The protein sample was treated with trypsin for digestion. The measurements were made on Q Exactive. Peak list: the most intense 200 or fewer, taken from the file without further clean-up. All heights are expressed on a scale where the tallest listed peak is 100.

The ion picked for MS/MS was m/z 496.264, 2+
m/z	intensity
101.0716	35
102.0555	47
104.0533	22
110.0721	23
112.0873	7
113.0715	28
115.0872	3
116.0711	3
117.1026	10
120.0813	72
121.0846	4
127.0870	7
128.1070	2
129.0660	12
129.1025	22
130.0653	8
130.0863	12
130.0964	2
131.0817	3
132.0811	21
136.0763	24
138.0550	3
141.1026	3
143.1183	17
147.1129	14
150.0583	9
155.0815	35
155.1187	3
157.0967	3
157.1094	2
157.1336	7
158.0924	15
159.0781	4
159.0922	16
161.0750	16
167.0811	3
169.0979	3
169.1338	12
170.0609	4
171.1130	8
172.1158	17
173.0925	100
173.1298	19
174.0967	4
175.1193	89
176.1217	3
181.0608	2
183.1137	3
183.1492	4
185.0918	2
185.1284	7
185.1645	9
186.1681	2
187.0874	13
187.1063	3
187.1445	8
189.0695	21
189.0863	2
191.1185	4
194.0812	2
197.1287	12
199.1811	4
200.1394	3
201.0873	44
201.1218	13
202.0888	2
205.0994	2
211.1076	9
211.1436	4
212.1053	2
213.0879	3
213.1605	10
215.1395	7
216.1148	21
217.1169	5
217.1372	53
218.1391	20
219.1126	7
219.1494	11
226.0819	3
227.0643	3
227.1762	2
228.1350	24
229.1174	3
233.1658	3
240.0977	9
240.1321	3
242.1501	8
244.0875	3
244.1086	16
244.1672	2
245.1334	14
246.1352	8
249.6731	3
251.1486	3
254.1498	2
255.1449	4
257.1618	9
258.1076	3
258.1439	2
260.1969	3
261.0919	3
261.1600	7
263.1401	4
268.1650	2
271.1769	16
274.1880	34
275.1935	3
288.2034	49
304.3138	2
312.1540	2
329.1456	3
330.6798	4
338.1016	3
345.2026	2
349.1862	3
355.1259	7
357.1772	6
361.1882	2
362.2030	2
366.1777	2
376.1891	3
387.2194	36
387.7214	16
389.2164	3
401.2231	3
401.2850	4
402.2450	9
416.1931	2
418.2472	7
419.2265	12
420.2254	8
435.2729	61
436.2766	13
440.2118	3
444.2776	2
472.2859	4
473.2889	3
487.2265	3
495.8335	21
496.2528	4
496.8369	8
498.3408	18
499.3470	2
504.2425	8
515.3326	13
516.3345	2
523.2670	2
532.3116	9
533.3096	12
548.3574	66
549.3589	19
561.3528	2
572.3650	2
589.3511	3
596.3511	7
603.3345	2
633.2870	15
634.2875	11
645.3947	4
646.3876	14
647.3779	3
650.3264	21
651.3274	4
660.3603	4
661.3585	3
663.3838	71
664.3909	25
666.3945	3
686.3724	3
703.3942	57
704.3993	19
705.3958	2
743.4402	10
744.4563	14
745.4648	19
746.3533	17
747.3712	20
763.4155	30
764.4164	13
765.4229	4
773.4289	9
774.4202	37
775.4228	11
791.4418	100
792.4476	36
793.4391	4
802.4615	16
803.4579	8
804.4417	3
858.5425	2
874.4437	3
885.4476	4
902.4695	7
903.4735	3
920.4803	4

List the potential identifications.
AEQDLFLR
Estimated confidence: firm

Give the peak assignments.
101.0716 = imm(Q), 102.0555 = imm(E), 112.0873 = imm(R-NH3), 120.0813 = imm(F), 121.0846 = imm(F) 13C, 157.1094 = y1-H2O, 158.0924 = y1-NH3, 173.0925 = a2, 174.0967 = a2 13C, 175.1193 = y1, 176.1217 = y1 13C, 201.0873 = b2, 201.1218 = int(DL-CO), 202.0888 = b2 13C, 229.1174 = int(DL), 233.1658 = int(LF-CO), 240.0977 = int(EQ-H2O), 258.1076 = int(EQ), 261.1600 = int(LF), 271.1769 = y2-NH3, 288.2034 = y2, 329.1456 = b3, 357.1772 = int(QDL), 376.1891 = int(DLF), 387.2194 = y6-H2O^2, 387.7214 = y6-H2O^2 13C, 418.2472 = y3-NH3, 435.2729 = y3, 436.2766 = y3 13C, 504.2425 = int(QDLF), 548.3574 = y4, 549.3589 = y4 13C, 663.3838 = y5, 664.3909 = y5 13C, 773.4289 = y6-H2O, 774.4202 = y6-NH3, 775.4228 = y6-NH3 13C, 791.4418 = y6, 792.4476 = y6 13C, 902.4695 = y7-H2O, 903.4735 = y7-H2O 13C, 920.4803 = y7

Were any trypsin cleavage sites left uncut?
None were missed.